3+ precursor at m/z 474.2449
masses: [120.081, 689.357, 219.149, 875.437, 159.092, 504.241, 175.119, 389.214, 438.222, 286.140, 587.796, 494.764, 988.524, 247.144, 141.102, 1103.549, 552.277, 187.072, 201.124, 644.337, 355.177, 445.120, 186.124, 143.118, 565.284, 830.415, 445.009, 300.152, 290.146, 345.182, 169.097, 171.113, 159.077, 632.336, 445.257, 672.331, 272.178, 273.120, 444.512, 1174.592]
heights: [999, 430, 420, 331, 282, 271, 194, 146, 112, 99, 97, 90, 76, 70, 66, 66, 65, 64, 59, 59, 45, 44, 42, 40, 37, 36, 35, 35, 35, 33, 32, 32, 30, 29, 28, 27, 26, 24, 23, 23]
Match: FVADLWK[Carbamidomethyl]DVDR
Conf.: strong
Elemental formula: C65H97N17O19
Precursor error: -1.3 ppm
Explained intensity: 87%
Backbone bonds with an ion: 9 of 10
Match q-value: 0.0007
Protein: Myosin-11 (MYH11, P35749)
Neutral mass: 1419.713 Da
Residues the ladder does not order: F1-V2
Ions assigned:
- 120.08: Imm-F
- 689.36: y5
- 219.15: a2
- 875.44: y6
- 159.09: Imm-W
- 504.24: y4
- 175.12: y1
- 389.21: y3
- 438.22: y6++
- 286.14: int. VAD
- 587.80: y9++
- 494.76: y7++
- 988.52: y7
- 247.14: b2
- 1103.55: y8
- 552.28: y8++
- 187.07: int. AD
- 143.12: int. VA-CO
- 290.15: y2
- 345.18: y5++
- 171.11: int. VA
- 159.08: int. AD-CO
- 672.33: y5-NH3
- 273.12: y2-NH3
- 1174.59: y9

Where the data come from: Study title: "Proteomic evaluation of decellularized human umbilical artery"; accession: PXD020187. Origin (species): Homo sapiens. Digestion protease: trypsin. The spectra come from LTQ, and fragmentation was by HCD.